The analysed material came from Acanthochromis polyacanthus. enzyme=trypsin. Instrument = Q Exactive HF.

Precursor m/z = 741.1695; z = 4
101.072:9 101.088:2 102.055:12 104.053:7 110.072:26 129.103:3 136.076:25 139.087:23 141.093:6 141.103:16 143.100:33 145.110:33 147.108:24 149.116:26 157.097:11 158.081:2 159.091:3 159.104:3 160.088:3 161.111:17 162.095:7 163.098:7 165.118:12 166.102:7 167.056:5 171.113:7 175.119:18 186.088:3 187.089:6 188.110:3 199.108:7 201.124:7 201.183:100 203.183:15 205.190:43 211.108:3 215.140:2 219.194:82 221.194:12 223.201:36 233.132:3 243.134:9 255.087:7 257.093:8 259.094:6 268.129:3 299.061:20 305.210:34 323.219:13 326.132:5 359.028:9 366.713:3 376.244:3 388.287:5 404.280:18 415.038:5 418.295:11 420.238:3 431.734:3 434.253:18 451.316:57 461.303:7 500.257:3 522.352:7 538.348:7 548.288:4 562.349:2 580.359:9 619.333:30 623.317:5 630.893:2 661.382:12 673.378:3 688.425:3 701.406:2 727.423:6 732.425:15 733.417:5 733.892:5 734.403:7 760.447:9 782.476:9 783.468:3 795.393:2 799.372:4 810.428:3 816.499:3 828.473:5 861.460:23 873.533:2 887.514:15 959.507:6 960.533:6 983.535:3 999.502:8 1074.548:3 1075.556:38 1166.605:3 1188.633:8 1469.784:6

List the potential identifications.
[+304.2054]-EGQLEVDIPTSLDK[+304.2054]TFEK[+304.2054]
Probability correct: 0.99
Also possible: none close

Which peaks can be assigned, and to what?
y1 451.316
y2 580.359
y3 727.423
y4 828.473
y5(2+) 630.893
y10(2+) 887.514
b1 434.253
b3 619.333
b4 732.425
b5 861.460
b6 960.533
b7 1075.556
b8 1188.633
y2-H2O 562.349
Imm-Q 101.072
Imm-E 102.055
tag ion 305.210

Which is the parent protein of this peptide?
Microtubule-associated protein 1Ab (A0A3Q1EYE7), residues 1147 to 1164.

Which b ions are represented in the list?
b1, b3, b4, b5, b6, b7 and b8.